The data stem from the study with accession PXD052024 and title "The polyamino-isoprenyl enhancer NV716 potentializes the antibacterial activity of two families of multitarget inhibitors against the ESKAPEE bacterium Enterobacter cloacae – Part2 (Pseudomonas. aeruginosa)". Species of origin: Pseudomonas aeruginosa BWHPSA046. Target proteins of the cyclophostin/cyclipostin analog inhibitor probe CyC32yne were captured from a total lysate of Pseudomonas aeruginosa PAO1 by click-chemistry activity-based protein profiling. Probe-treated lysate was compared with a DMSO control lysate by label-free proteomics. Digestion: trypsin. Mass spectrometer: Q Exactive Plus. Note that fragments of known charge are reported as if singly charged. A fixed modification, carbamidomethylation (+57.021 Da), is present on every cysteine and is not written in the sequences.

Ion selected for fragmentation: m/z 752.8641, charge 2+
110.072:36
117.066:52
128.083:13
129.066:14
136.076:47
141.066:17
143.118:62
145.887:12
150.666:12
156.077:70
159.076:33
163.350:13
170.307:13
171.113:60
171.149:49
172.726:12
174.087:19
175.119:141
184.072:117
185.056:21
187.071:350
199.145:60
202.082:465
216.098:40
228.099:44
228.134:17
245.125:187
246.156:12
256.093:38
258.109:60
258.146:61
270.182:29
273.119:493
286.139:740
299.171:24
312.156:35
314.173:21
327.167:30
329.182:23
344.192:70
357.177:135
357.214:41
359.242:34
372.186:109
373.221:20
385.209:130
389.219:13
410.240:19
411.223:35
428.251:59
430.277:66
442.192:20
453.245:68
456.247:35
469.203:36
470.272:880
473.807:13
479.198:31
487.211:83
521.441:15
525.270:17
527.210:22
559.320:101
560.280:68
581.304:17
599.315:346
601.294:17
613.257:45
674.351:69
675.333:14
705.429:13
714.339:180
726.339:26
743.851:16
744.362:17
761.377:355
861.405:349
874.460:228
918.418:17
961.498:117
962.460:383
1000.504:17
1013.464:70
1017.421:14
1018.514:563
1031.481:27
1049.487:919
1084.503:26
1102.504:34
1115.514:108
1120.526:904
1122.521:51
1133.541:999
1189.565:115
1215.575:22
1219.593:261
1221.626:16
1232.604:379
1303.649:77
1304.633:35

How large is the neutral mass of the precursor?
A neutral mass of 1503.714 Da follows from (m/z − 1.00728) × 2.

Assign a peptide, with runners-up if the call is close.
1. GEVVASTFDEPPTR (99%)

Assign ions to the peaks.
1049.487 (y9) | 1120.526 (y10) | 470.272 (y4) | 286.139 (b3) | 962.460 (y8) | 187.071 (b2) | 861.405 (y7) | 599.315 (y5) | 1219.593 (y11) | 714.339 (y6) | 175.119 (y1) | 385.209 (b4) | 453.245 (y4-NH3) | 143.118 (int. VA-CO) | 258.146 (a3) | 199.145 (int. VV) | 171.113 (int. VA) | 428.251 (a5) | 171.149 (int. VV-CO) | 357.214 (a4) | 456.247 (b5) | 159.076 (a2) | 270.182 (int. VVA) | 1031.481 (y9-H2O) | 373.221 (y3) | 581.304 (y5-H2O) | 744.362 (precursor-NH3++) | 525.270 (b6-H2O) | 601.294 (y11-H2O++)

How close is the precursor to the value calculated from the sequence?
Since the calculated m/z is 752.8675, the error works out to -4.6 ppm.

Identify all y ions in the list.
y1, y3, y4, y5, y6, y7, y8, y9, y10 and y11.

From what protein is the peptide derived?
Transcription termination factor Rho (rho, Q9HTV1), residues 225 to 238.